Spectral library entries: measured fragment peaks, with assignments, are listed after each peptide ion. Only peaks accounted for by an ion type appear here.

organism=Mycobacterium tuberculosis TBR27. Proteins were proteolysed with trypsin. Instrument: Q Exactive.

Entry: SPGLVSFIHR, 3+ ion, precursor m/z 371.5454
	120.081:62 "Imm-F"
	127.087:6 "internal PG-CO"
	143.118:34 "internal GL-CO"
	155.081:21 "internal PG"
	156.593:7 "y2 2+"
	157.097:42 "a2"
	171.113:21 "internal GL"
	175.119:81 "y1"
	185.092:13 "b2"
	213.134:7 "y3 2+"
	242.114:18 "b3"
	251.150:26 "internal IH"
	261.156:6 "internal FI"
	268.165:24 "internal PGL"
	286.669:6 "y4 2+"
	294.168:9 "y2-H2O"
	295.150:12 "y2-NH3"
	312.178:86 "y2"
	327.203:7 "a4"
	330.185:10 "y5 2+"
	342.534:10 "y9 3+"
	355.197:8 "b4"
	367.233:7 "internal PGLV"
	379.718:9 "y6 2+"
	425.262:63 "y3"
	454.267:12 "b5"
	572.332:33 "y4"
	641.350:7 "y5-H2O"
	659.362:100 "y5"
	758.430:37 "y6"
	928.538:6 "y8"
ID confidence: very strong

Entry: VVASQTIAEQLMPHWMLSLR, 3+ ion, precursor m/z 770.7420
	159.076:5 "internal AS"
	171.149:80 "a2"
	175.119:11 "y1"
	199.144:57 "b2"
	201.087:6 "internal AE"
	216.098:8 "internal SQ"
	235.119:9 "internal PH"
	258.108:6 "internal EQ"
	270.181:12 "b3"
	287.135:5 "internal ASQ"
	299.136:8 "internal SQT-H2O"
	317.146:6 "internal SQT"
	329.145:16 "internal AEQ"
	371.194:4 "internal EQL"
	375.237:8 "y3"
	388.183:7 "internal ASQT"
	442.226:12 "internal IAEQ"
	471.753:8 "y7 2+"
	488.318:8 "y4"
	520.278:10 "y8 2+"
	619.362:15 "y5"
	697.861:5 "y11-NH3 2+"
	698.362:5 "y11-NH3 2+ M+1"
	805.436:19 "y6"
	806.428:15 "y6 M+1"
	942.498:9 "y7"
	1012.509:4 "y17-NH3 2+"
	1039.549:100 "y8"
	1170.589:27 "y9"
	1283.675:13 "y10"
	1411.727:8 "y11"
	1540.784:5 "y12"
	1541.786:6 "y12 M+1"
	1611.821:11 "y13"
	1612.808:13 "y13 M+1"
ID confidence: very strong

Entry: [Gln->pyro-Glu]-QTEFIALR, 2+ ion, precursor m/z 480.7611
	120.081:45 "Imm-F"
	157.134:6 "internal IA-CO"
	158.092:6 "y1-NH3"
	175.119:38 "y1"
	185.092:6 "a2"
	185.128:6 "internal IA"
	195.076:8 "b2-H2O"
	213.087:11 "b2"
	233.164:7 "internal FI-CO"
	249.123:3 "internal EF-CO"
	261.159:3 "internal FI"
	271.176:7 "y2-NH3"
	277.118:6 "internal EF"
	288.203:17 "y2"
	314.134:2 "a3"
	324.119:16 "b3-H2O"
	332.198:2 "internal FIA"
	342.129:24 "b3"
	342.213:7 "y3-NH3"
	359.240:100 "y3"
	455.298:3 "y4-NH3"
	461.201:4 "a4"
	471.185:3 "b4-H2O"
	472.324:52 "y4"
	489.198:9 "b4"
	619.392:31 "y5"
	730.424:5 "y6-H2O"
	748.441:4 "y6"
	749.434:3 "y6 M+1"
ID confidence: very strong

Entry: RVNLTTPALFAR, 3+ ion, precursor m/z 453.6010
	120.081:9 "b2-NH3 2+"
	141.102:18 "internal PA-CO"
	157.108:3 "y1-H2O"
	158.092:6 "y1-NH3"
	169.097:26 "internal PA"
	175.119:28 "y1"
	215.139:3 "internal LT"
	219.112:4 "internal FA"
	229.129:8 "y2-NH3"
	239.150:3 "b2-NH3"
	246.156:10 "y2"
	256.177:6 "b2"
	261.161:6 "internal LF"
	282.181:13 "internal PAL"
	283.674:23 "b5-H2O 2+"
	292.678:3 "b5 2+"
	332.196:4 "internal ALF"
	334.197:25 "b6-H2O 2+"
	337.703:33 "y6 2+"
	342.225:5 "a3"
	353.192:5 "b3-NH3"
	370.219:61 "b3"
	376.198:9 "y3-NH3"
	393.224:34 "y3"
	455.308:34 "a4"
	483.303:35 "b4"
	489.283:5 "y4-NH3"
	506.308:66 "y4"
	556.354:8 "a5"
	566.340:46 "b5-H2O"
	577.345:68 "y5"
	584.351:16 "b5"
	657.402:26 "a6"
	667.388:12 "b6-H2O"
	674.397:100 "y6"
	685.396:21 "b6"
	775.447:10 "y7"
	825.492:5 "a8"
	853.490:5 "b8"
ID confidence: very strong